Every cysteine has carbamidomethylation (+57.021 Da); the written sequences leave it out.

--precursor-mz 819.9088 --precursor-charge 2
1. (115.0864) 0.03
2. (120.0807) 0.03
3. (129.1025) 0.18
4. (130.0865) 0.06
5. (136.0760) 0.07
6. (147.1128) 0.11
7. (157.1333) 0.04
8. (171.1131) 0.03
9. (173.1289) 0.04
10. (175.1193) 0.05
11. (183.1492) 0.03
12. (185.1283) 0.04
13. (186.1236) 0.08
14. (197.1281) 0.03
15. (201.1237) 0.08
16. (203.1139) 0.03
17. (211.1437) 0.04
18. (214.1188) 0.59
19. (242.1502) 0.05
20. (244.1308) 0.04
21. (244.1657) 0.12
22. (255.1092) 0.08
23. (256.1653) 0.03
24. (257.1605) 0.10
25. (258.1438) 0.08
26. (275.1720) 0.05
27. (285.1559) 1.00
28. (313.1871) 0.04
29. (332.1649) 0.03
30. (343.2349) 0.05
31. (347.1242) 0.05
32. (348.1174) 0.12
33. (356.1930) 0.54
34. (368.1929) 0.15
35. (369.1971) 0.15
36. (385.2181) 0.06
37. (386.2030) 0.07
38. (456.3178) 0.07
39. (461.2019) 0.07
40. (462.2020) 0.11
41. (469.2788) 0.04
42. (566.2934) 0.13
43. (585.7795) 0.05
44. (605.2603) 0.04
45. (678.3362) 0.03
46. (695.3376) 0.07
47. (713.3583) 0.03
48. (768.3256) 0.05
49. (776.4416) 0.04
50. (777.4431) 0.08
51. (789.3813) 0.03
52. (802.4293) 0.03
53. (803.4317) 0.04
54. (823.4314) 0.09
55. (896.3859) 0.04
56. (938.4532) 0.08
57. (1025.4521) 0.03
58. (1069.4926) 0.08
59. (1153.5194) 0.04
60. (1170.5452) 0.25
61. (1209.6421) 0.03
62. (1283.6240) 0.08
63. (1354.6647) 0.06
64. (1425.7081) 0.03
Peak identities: 147.11 (y1), 275.17 (y2), 566.29 (y4), 695.34 (y5), 823.43 (y6), 938.45 (y7), 1069.49 (y8), 1170.55 (y9), 585.78 (y9++), 1283.62 (y10), 1354.66 (y11), 1425.71 (y12), 713.36 (y12++), 214.12 (b2), 285.16 (b3), 356.19 (b4), 469.28 (b5), 129.10 (y1-H2O), 130.09 (y1-NH3), 258.14 (y2-NH3), 385.22 (y3-H2O), 386.20 (y3-NH3), 1153.52 (y9-NH3), 186.12 (a2), 257.16 (a3), 157.13 (internal LA-CO), 185.13 (internal LA), 244.13 (internal DK), 256.17 (internal LAA), 136.08 (immonium Y)
Call: [Carbamyl]-GLAAITMDKEYQQK (0.99)
Modifications: carbamylation on the N-terminus | Formula: C70H115N19O24S | Calculated mass: 1637.8083 Da | Mass error: -3.2 ppm | Explained intensity: 68% | Cleavages seen: 11 of 13 | Source protein: Intermembrane lipid transfer protein VPS13C (VPS13C, Q709C8) | Precursor neutral mass: 1637.803 Da | Residues the ladder does not order: G1-L2, Y11-Q12

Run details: Sample from Homo sapiens. Recorded for this sample: material: lung tissue; clinical group: lung squamous cell carcinoma tumor; method: label-free LC-MS/MS, Q Exactive, basic reversed-phase fractionation; fraction: bRPLC fraction 02. Digestion of the proteins employed trypsin. Dissociation method: HCD.